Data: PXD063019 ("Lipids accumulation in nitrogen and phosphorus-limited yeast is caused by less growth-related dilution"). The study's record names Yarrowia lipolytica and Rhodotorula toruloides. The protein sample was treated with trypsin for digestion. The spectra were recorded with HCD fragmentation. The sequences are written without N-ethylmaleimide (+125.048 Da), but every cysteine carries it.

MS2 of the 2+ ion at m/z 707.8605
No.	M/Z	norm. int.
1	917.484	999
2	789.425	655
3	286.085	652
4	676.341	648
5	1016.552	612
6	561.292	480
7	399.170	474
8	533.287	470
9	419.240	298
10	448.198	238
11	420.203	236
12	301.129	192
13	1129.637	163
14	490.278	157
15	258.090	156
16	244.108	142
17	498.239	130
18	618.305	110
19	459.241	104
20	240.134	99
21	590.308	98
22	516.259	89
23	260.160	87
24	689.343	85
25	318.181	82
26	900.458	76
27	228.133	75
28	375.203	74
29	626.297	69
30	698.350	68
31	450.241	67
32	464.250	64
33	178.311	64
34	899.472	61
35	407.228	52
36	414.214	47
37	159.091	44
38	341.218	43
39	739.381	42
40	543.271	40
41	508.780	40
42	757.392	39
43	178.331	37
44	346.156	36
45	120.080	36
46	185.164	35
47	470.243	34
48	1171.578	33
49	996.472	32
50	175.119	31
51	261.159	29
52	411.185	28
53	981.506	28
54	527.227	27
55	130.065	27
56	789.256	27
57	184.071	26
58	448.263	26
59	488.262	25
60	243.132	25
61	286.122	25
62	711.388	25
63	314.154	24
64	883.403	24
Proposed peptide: GCIVQIDAAPFR, probability 0.99
PTMs: only the fixed ones; Calculated monoisotopic mass: 1413.7075 Da; Error: -0.7 ppm; Cleavages seen: 8 of 11; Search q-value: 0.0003
Ions assigned: 120.080 -> imm F, 175.119 -> y1, 228.133 -> internal VQ, 240.134 -> internal AAP, 258.090 -> a2, 286.085 -> b2, 341.218 -> internal IVQ, 399.170 -> b3, 419.240 -> y3, 450.241 -> y8-H2O²⁺, 459.241 -> y8²⁺, 470.243 -> a4, 490.278 -> y4, 498.239 -> b4, 508.780 -> y9²⁺, 626.297 -> b5, 676.341 -> y6, 711.388 -> a6, 739.381 -> b6, 789.425 -> y7, 899.472 -> y8-H2O, 900.458 -> y8-NH3, 917.484 -> y8, 1016.552 -> y9, 1129.637 -> y10